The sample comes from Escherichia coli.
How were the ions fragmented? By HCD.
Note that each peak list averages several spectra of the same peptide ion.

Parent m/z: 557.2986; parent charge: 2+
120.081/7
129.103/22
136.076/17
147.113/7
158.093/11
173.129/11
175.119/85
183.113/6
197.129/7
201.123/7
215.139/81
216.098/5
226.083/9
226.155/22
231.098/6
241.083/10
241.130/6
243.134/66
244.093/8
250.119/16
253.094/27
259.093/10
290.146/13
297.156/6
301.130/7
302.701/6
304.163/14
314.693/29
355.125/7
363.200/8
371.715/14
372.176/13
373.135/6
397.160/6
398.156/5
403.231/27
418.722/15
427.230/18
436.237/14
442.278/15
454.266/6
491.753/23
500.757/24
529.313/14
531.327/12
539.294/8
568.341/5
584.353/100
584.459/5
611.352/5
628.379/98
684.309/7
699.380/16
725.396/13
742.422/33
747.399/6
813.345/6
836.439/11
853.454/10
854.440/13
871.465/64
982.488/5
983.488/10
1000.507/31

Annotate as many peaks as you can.
175.119 = y1, 290.146 = y2, 403.231 = y3, 531.327 = y4, 628.379 = y5, 314.693 = y5^2+, 742.422 = y6, 371.715 = y6^2+, 871.465 = y7, 436.237 = y7^2+, 1000.507 = y8, 500.757 = y8^2+, 243.134 = b2, 372.176 = b3, 158.093 = y1-17, 611.352 = y5-17, 725.396 = y6-17, 363.200 = y6-17^2+, 853.454 = y7-18, 854.440 = y7-17, 427.230 = y7-18^2+, 982.488 = y8-18, 983.488 = y8-17, 491.753 = y8-18^2+, 215.139 = a2, 216.098 = internal-EN-28, 226.083 = internal-EN-18, 226.155 = internal-PK, 231.098 = internal-EE-28, 241.083 = internal-EE-18, 244.093 = internal-EN, 259.093 = internal-EE, 355.125 = internal-EEN-18, 373.135 = internal-EEN, 454.266 = internal-PKLD

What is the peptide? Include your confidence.
IEENPKLDR
Probability: 99%
Other possibilities: none

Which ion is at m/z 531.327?
m/z 531.327 is labelled y4, which refers to the last 4 residues (KLDR), charge 1+.

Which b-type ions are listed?
b2 and b3.